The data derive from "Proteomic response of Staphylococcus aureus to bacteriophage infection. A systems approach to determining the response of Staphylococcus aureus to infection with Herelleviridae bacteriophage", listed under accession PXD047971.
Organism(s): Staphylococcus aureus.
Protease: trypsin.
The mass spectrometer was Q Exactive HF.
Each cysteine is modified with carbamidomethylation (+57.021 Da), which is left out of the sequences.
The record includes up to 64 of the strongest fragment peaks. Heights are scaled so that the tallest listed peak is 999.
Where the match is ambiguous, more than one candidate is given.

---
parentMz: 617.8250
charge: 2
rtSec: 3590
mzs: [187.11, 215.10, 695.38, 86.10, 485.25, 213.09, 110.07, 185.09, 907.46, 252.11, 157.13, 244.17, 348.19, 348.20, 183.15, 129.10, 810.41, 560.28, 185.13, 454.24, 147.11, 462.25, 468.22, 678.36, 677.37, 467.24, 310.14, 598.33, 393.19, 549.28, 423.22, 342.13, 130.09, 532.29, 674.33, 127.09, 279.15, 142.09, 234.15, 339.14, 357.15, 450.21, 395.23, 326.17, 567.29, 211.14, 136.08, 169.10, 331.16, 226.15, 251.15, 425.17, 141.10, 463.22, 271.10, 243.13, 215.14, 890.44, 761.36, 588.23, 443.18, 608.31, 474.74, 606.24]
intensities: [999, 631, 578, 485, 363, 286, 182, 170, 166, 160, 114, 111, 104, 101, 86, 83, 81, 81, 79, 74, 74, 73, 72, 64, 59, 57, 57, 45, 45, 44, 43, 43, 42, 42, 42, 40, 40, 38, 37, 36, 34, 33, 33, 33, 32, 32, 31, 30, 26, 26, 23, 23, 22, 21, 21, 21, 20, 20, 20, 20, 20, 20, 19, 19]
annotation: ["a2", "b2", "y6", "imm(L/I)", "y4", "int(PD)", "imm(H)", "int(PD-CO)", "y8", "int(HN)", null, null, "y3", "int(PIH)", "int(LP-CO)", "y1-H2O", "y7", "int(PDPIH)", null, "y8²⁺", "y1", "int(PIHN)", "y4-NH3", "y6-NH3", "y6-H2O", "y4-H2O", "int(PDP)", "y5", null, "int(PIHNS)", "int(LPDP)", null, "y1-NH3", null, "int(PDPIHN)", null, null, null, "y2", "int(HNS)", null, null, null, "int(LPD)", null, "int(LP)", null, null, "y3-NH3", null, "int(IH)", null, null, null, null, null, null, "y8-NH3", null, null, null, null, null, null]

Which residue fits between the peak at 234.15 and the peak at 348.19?
For a gap of 114.04, the match is asparagine (N), with residue mass 114.04.

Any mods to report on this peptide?
Nope.

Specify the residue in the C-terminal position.
K (lysine).

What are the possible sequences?
DVLPDPIHNSK
Assignment confidence: 99%

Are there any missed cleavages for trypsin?
Count: 0.